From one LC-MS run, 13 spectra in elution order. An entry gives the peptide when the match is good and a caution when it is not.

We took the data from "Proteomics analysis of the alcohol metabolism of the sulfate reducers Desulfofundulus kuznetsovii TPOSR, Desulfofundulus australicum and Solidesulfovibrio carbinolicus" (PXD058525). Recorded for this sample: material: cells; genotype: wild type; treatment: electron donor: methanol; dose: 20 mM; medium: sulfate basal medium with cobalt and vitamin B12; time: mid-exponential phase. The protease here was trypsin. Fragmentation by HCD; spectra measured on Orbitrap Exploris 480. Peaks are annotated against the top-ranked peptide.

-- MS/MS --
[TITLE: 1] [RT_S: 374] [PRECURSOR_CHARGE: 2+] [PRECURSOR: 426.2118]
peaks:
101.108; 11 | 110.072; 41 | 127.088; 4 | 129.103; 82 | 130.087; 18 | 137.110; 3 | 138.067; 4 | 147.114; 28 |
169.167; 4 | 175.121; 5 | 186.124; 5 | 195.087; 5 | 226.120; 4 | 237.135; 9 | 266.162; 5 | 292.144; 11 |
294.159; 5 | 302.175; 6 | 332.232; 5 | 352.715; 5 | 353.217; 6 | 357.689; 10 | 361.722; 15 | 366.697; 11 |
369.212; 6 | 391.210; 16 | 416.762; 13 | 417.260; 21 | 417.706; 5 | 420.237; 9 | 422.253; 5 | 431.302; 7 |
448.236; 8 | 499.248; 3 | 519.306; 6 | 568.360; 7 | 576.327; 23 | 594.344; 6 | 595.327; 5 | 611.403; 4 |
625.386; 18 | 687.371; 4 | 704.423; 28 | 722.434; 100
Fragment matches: nothing assigned
Matches: no confident match

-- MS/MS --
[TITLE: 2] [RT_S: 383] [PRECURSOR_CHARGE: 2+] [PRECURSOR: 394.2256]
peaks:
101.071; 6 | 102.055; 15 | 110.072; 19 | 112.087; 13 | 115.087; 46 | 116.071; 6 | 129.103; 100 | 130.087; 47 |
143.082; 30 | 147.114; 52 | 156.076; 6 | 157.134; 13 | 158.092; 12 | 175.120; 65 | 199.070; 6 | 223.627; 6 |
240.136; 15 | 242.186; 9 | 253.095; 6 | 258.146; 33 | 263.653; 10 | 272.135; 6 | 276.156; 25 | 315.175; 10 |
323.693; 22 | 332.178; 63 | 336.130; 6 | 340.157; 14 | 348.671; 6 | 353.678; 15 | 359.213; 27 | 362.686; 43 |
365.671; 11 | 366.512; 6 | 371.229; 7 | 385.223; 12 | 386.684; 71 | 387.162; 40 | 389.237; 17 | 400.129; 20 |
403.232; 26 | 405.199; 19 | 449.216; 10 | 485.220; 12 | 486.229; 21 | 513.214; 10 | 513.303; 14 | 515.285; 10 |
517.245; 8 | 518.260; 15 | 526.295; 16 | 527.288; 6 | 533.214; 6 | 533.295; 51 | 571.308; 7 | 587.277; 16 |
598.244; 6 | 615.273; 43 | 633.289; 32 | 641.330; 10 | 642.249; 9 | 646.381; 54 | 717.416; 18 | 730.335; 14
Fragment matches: nothing assigned
Matches: no reliable match

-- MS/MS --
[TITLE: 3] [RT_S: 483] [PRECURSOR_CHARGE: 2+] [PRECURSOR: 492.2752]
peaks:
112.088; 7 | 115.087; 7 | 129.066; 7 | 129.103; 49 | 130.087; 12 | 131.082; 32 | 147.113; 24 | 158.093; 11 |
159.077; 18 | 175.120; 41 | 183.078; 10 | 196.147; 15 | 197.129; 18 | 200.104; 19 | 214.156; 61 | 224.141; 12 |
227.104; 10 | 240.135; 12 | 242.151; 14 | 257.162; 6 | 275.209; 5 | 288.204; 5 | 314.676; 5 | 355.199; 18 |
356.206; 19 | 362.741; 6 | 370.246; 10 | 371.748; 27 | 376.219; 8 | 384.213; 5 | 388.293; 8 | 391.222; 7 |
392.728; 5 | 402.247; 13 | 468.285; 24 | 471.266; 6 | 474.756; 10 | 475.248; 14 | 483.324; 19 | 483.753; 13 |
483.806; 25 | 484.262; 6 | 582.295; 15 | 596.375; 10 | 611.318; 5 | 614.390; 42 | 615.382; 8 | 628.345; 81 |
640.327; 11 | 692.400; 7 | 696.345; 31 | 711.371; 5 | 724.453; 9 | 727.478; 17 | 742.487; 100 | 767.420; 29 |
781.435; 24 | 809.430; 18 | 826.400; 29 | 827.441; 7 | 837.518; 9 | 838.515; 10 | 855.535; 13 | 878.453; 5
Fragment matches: immonium R-NH3 (112.088), y(1)-NH3 (158.093), y(1) (175.120), b(2)-NH3 (183.078), b(2) (200.104), y(2) (288.204), y(5)^2 (314.676), b(3) (356.206), y(6)-NH3^2 (384.213), y(6)^2 (392.728), y(3) (402.247), y(5)-NH3 (611.318), y(5) (628.345), b(6) (696.345), y(6)-NH3 (767.420), a(7) (781.435), b(7) (809.430)
Matches:
1. AQRPENIR (prob. 75%)

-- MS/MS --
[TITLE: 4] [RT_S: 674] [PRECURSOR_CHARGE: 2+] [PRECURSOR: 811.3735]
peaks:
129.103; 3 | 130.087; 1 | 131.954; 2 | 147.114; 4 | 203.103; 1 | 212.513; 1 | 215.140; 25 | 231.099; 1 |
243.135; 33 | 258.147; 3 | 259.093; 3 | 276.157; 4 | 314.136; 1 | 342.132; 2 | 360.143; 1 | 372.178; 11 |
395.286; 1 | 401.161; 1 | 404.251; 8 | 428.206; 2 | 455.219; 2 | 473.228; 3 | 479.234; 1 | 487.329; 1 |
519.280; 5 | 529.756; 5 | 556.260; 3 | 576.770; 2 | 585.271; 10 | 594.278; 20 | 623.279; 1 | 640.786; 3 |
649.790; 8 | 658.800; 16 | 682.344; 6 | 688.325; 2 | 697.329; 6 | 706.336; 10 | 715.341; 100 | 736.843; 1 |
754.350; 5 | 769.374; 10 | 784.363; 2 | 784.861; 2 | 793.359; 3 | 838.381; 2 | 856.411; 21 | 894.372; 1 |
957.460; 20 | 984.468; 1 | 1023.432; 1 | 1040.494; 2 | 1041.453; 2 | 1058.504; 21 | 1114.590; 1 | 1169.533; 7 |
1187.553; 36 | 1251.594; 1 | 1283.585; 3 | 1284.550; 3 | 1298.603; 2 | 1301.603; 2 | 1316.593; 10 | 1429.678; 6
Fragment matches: nothing assigned
Matches: unassigned

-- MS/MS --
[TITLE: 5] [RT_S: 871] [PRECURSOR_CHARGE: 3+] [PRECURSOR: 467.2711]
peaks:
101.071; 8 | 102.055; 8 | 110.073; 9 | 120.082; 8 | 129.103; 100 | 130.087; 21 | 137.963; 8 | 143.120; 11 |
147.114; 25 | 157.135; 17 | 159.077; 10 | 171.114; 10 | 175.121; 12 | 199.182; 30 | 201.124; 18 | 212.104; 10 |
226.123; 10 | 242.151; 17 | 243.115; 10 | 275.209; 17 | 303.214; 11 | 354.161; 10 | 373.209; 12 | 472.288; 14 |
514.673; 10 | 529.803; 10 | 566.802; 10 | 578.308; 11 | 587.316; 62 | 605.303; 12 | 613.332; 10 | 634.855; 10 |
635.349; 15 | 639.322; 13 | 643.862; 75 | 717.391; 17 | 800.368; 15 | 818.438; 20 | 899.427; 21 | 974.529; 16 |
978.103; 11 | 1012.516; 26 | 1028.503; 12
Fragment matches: immonium Q (101.071), y(1)-H2O (129.103), y(1)-NH3 (130.087), y(1) (147.114), b(2) (242.151), y(2) (275.209), y(13)-H2O^2 (634.855), y(13)-NH3^2 (635.349), y(13)^2 (643.862), y(7) (717.391), y(8) (818.438), y(10) (974.529)
Matches:
1. IQAIGVTGNGDVKK (prob. 98%)
Bonds covered: 7 of 13 | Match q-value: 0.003

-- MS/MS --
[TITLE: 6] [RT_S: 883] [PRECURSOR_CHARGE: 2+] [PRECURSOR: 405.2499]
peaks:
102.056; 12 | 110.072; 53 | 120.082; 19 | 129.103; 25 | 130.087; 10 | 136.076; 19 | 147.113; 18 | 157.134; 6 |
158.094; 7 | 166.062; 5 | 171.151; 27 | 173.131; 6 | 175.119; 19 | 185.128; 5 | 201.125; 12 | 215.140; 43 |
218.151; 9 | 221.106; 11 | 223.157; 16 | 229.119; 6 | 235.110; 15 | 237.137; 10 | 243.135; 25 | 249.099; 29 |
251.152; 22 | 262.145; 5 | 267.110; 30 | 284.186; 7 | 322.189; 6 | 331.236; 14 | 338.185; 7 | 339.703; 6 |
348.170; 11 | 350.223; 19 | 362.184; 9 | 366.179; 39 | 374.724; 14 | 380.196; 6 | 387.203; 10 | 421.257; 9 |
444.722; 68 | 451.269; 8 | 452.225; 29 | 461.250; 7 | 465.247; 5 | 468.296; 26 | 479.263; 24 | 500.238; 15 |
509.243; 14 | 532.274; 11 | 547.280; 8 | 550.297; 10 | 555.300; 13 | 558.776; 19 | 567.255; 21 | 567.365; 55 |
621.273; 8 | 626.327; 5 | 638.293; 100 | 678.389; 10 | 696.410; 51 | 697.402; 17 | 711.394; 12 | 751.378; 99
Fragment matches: immonium E (102.056), immonium H (110.072), y(1)-H2O (129.103), y(1)-NH3 (130.087), y(1) (147.113), y(2)-NH3 (201.125), a(2) (215.140), y(2) (218.151), b(2) (243.135), y(5)^2 (284.186), HLA internal (322.189), y(3) (331.236), y(6)-H2O^2 (339.703), EVH-H2O internal (348.170), VHL internal (350.223), EVH internal (366.179), VHLA internal (421.257), y(4)-NH3 (451.269), b(4)-H2O (461.250), y(4) (468.296), b(4) (479.263), y(5) (567.365), y(6) (696.410)
Matches:
1. LEVHLAK (prob. 95%)
Bonds covered: 6 of 6 | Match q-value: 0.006
Likely co-fragmented peptide: VVEHLADNYR (3+), giving y(1) (175.119), y(2) (338.185), y(3) (452.225), b(4) (465.247), y(4) (567.255), y(5) (638.293), y(6) (751.378)

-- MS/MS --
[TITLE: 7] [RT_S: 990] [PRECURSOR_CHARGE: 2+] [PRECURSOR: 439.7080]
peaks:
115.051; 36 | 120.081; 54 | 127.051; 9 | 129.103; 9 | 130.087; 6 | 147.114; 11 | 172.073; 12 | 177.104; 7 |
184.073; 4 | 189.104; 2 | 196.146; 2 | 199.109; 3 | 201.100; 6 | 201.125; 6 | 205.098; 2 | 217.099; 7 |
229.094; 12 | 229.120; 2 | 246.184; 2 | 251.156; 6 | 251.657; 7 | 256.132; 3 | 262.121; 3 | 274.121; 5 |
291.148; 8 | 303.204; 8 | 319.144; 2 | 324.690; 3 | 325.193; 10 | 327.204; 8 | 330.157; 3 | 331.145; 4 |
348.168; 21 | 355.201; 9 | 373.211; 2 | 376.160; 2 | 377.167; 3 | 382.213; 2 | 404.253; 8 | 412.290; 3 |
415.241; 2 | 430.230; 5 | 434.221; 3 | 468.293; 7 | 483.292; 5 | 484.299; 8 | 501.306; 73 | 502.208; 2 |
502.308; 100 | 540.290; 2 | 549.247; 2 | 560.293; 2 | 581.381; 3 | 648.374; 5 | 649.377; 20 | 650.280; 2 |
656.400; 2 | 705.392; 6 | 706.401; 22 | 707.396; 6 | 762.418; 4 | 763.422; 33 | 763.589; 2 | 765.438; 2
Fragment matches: a(2) (201.125), b(2) (229.120), y(4) (434.221), y(5) (549.247), y(6) (650.280)
Matches:
1. DLTDAGMR (prob. 30%)
Likely co-fragmented peptide: GGGGFPTGVK (2+), giving b(2) (115.051), y(1) (147.114), b(3) (172.073), b(4) (229.094), y(3) (303.204), b(5) (376.160), y(4) (404.253), y(5) (501.306), y(6) (648.374), y(7) (705.392), y(8) (762.418)

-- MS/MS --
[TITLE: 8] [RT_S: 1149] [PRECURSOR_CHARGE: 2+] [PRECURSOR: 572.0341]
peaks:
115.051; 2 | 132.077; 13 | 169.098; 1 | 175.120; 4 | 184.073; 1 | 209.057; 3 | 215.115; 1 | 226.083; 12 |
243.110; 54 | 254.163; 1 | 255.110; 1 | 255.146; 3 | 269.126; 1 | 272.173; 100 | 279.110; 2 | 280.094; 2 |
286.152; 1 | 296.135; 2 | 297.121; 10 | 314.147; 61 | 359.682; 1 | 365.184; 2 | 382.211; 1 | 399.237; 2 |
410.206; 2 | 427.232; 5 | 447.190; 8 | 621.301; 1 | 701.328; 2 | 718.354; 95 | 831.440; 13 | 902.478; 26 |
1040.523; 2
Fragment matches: nothing assigned
Matches: not identified
A peptide near this m/z would explain some peaks: NQAIPAYDPR (2+), giving y(1) (175.120), b(2) (243.110), y(2) (272.173), b(3) (314.147), b(4) (427.232), y(5) (621.301), y(6) (718.354), y(7) (831.440), y(8) (902.478)

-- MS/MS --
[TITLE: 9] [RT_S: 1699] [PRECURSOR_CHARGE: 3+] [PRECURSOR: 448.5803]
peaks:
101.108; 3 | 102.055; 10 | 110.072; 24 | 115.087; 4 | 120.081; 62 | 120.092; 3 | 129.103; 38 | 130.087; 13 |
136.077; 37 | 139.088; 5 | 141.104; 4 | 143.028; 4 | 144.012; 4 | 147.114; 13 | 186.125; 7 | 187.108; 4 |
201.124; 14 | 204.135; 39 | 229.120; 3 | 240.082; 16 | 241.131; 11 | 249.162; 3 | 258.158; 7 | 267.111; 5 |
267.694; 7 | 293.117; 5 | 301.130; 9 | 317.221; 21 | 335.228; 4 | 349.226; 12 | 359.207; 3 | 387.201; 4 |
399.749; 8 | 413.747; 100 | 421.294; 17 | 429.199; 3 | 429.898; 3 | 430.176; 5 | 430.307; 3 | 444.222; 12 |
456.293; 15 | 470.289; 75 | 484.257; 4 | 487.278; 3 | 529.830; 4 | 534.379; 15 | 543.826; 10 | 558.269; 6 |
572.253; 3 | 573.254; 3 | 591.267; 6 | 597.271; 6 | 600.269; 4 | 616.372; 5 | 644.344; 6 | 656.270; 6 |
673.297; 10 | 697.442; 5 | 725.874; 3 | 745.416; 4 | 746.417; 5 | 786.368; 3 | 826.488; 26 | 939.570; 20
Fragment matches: nothing assigned
Matches: no peptide assigned

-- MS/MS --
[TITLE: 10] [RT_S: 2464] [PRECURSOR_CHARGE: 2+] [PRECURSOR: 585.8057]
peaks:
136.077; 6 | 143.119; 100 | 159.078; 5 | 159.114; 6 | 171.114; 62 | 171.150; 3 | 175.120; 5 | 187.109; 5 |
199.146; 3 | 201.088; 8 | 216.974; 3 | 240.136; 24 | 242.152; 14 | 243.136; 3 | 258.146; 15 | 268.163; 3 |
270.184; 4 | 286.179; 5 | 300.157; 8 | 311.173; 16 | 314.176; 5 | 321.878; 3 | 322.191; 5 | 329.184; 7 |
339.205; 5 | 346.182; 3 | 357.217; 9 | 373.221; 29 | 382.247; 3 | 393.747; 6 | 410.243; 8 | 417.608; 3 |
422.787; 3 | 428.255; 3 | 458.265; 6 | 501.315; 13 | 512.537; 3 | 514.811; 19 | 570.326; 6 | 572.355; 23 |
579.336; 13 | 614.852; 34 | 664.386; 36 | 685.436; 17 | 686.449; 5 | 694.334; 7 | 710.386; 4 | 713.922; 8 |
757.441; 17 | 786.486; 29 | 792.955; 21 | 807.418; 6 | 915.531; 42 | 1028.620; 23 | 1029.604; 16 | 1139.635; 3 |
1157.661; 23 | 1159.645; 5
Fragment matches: nothing assigned
Matches: not identified
A peptide near this m/z would explain some peaks: AVASVVAELETLAKPTR (3+), giving b(2) (171.114), y(1) (175.120), b(3) (242.152), b(4) (329.184), y(3) (373.221), y(4) (501.315), y(5) (572.355), y(6) (685.436), y(7) (786.486), y(8) (915.531)

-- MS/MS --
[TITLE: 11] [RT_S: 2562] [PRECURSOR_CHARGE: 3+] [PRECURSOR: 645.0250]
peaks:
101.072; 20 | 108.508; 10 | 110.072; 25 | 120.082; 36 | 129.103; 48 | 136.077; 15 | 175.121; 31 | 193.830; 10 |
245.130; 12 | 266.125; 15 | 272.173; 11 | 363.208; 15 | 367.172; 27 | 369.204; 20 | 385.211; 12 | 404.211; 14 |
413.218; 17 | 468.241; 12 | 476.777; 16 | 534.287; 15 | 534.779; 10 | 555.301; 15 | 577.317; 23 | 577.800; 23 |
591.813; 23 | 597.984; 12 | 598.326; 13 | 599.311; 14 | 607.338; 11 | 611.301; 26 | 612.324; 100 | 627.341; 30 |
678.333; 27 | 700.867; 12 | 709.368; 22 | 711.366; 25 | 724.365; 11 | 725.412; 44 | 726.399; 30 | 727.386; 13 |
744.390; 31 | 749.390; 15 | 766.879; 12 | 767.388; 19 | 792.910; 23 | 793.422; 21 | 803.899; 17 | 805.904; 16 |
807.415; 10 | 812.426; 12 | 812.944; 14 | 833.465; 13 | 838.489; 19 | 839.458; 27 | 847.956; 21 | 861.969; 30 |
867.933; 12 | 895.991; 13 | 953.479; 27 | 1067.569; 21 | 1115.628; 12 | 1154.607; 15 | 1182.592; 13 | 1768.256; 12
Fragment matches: immonium Q (101.072), immonium H (110.072), immonium F (120.082), y(1) (175.121), y(7)^2 (363.208), y(3) (369.204), y(5) (555.301), y(6) (612.324), y(7) (725.412), y(8) (838.489), y(17)^2 (895.991)
Matches:
1. AAPPGDPFLTQLLGSVGHR (prob. 85%)
Bonds covered: 7 of 18 | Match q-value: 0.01

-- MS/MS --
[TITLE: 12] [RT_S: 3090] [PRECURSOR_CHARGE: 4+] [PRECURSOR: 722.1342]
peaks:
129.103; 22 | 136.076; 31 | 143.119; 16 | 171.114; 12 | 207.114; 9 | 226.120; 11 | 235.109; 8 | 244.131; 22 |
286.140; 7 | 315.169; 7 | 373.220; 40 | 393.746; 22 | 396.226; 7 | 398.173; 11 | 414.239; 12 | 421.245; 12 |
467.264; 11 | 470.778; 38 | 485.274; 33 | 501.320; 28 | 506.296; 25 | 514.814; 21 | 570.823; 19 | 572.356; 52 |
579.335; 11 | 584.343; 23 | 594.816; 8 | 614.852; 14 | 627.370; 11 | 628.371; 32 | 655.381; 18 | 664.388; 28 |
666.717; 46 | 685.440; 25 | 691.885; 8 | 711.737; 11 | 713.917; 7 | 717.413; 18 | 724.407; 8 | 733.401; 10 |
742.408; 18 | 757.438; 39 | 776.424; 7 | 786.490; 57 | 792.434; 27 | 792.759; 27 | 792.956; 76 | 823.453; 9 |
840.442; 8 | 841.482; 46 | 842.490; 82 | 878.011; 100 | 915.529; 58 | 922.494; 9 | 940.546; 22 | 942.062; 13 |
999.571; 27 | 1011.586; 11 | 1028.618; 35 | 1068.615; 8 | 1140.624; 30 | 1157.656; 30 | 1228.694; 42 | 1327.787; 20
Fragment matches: nothing assigned
Matches: unassigned

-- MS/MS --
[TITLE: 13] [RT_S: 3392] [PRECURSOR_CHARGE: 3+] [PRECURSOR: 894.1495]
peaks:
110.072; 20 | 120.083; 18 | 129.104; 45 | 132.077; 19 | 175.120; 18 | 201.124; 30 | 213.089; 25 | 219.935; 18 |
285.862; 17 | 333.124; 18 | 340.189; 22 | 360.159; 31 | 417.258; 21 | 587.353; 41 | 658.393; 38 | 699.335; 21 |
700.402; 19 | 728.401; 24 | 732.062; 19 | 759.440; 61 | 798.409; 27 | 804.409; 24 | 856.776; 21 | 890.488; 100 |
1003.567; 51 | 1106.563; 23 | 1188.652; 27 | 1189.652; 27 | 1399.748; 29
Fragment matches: immonium F (120.083), y(1) (175.120), a(2) (201.124), PD internal (213.089), PEL internal (340.189), PDF internal (360.159), y(5) (587.353), y(6) (658.393), PDFPEL internal (699.335), y(14)^2 (728.401), y(7) (759.440), y(8) (890.488), y(9) (1003.567), y(11) (1188.652), y(11) 13C (1189.652)
Matches:
1. DLPDFPELVAQGPLGQLMTAGILER (prob. 90%)
Bonds covered: 8 of 24 | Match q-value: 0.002